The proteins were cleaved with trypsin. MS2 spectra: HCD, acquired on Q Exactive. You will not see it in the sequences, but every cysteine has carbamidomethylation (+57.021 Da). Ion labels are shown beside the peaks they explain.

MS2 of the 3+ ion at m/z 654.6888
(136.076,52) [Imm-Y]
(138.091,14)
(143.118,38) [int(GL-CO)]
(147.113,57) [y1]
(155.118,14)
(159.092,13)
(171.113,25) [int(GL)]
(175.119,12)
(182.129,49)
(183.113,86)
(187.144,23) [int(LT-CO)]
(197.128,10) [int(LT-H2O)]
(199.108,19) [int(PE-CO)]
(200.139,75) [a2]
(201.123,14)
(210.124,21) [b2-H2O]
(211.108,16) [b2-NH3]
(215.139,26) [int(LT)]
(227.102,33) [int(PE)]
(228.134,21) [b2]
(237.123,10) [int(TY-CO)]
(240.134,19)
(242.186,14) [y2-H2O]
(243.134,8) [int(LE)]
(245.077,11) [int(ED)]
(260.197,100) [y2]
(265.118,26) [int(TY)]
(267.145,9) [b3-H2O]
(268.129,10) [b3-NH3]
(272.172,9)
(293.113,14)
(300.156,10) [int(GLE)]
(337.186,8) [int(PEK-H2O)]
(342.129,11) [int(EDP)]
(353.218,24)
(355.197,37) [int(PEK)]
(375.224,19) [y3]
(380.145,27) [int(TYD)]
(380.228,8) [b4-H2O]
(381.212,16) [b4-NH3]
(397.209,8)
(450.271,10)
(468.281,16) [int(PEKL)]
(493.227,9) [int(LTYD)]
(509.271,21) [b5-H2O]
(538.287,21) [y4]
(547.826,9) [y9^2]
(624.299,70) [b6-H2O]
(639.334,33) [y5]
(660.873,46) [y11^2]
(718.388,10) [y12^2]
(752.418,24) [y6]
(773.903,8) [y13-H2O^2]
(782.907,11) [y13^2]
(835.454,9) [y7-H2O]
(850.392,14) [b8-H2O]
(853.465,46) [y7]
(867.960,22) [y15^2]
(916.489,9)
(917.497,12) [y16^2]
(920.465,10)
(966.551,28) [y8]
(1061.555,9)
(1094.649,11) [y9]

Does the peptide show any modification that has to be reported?
No, there is none to report.

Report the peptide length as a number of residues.
17 amino acid residues.

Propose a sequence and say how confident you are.
QVGLEDPEKLTLTYDLK
Certainty: high
Also possible: -

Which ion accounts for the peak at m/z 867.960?
The ion y15^2 gives the peak at m/z 867.960; it corresponds to the last 15 residues (GLEDPEKLTLTYDLK), charge 2+.

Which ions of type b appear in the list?
b2.

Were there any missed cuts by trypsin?
1 skipped, after K9.

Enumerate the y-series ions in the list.
y1, y2, y3, y4, y5, y6, y7, y8, y9, y11, y12, y13, y15 and y16.